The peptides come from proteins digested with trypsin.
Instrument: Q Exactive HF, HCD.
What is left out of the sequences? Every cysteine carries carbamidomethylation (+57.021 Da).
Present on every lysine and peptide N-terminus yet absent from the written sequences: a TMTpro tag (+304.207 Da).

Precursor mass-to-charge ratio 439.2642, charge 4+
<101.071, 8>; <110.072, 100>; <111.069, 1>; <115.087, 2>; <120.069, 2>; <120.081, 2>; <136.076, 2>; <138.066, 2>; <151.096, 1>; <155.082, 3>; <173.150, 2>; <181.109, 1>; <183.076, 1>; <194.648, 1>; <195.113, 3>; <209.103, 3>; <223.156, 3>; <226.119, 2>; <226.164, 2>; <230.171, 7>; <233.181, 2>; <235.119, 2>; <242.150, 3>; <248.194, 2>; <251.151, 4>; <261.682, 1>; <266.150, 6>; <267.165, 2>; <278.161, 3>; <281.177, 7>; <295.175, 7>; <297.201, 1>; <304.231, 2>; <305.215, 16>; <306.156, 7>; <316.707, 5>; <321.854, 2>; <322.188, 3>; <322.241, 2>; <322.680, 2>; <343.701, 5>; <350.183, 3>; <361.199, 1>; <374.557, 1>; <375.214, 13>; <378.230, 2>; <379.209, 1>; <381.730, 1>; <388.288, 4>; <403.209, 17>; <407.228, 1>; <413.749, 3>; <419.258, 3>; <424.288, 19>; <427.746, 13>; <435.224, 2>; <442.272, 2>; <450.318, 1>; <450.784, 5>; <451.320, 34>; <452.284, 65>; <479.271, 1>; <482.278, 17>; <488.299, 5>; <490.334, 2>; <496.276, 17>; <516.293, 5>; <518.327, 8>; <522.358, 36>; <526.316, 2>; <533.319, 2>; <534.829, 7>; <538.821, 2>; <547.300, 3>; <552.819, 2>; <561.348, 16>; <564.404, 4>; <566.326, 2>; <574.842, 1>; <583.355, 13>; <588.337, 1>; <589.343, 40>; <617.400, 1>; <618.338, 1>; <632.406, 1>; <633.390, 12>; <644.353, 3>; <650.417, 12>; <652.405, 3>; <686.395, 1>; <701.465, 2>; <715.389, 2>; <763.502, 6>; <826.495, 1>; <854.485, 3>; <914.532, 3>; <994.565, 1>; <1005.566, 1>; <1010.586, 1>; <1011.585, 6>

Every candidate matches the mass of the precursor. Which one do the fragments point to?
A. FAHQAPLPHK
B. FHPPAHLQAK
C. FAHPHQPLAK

(B)
Matched fragment ions of the b and y series: 3 for A, 18 for B and 5 for C.

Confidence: confident
Labelled peaks:
| m/z | ion |
|---|---|
| 451.320 | y1+ |
| 226.164 | y1++ |
| 522.358 | y2+ |
| 261.682 | y2++ |
| 650.417 | y3+ |
| 763.502 | y4+ |
| 450.784 | y5++ |
| 534.829 | y7++ |
| 583.355 | y8++ |
| 452.284 | b1+ |
| 589.343 | b2+ |
| 295.175 | b2++ |
| 686.395 | b3+ |
| 343.701 | b3++ |
| 854.485 | b5+ |
| 427.746 | b5++ |
| 496.276 | b6++ |
| 552.819 | b7++ |
| 632.406 | y3-H2O+ |
| 633.390 | y3-NH3+ |
| 442.272 | y5-NH3++ |
| 526.316 | y7-NH3++ |
| 574.842 | y8-NH3++ |
| 424.288 | a1+ |
| 561.348 | a2+ |
| 826.495 | a5+ |
| 181.109 | int(AH-CO) |
| 195.113 | int(PP) |
| 209.103 | int(AH) |
| 223.156 | int(HL-CO) |
| 235.119 | int(HP) |
| 242.150 | int(LQ) |
| 251.151 | int(HL) |
| 266.150 | int(PPA) |
| 306.156 | int(PAH) |
| 322.188 | int(AHL) |
| 379.209 | int(HLQ) |
| 403.209 | int(HPPA) |
| 516.293 | int(PPAHL) |
| 547.300 | int(PAHLQ) |
| 618.338 | int(PAHLQA) |
| 644.353 | int(PPAHLQ) |
| 101.071 | imm. Q |
| 110.072 | imm. H |
| 120.081 | imm. F |
| 305.215 | intact tag |